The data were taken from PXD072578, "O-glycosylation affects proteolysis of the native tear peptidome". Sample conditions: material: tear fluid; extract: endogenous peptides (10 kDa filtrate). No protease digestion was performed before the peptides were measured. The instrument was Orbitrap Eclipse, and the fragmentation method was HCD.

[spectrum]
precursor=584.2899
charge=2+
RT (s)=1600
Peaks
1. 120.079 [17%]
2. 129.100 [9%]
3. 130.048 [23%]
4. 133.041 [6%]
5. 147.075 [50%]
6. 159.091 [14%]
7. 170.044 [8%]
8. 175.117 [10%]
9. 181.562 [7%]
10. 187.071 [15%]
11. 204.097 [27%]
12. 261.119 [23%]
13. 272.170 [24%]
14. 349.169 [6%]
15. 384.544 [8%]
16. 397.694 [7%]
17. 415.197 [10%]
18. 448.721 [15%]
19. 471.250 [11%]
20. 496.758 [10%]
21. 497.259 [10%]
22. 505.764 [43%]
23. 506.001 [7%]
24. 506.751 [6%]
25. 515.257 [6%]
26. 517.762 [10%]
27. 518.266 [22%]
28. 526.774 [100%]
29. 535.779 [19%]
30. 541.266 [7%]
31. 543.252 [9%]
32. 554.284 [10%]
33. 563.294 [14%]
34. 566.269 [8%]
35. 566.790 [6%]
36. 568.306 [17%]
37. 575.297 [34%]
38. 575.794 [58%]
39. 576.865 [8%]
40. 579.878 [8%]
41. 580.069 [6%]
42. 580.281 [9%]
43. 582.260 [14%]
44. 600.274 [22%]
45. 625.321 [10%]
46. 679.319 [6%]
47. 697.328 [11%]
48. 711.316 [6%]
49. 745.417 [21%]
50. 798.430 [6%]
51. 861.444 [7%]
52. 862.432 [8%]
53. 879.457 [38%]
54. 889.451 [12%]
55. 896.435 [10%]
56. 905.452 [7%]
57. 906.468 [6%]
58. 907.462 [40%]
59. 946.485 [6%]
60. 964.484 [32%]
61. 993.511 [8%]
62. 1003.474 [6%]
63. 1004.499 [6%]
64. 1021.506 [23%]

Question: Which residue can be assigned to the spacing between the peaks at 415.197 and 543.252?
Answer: The step is 128.055; glutamine (Q) has residue mass 128.059 and matches it.

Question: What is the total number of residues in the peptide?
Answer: It has 11 residues.

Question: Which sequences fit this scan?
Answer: EERQGPPLGGQ
Probability correct: 99%
Also possible: none

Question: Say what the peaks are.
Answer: 147.08 y1; 204.10 y2; 261.12 y3; 471.25 y5; 568.31 y6; 625.32 y7; 415.20 b3; 543.25 b4; 600.27 b5; 697.33 b6; 349.17 b6^2; 397.69 b7^2; 907.46 b8; 964.48 b9; 1021.51 b10; 130.05 y1-NH3; 187.07 y2-NH3; 582.26 b5-H2O; 679.32 b6-H2O; 889.45 b8-H2O; 946.49 b9-H2O; 515.26 a4; 993.51 a10

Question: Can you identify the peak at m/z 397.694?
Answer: Identity of m/z 397.694: b7^2 - the first 7 residues (EERQGPP), charge 2+.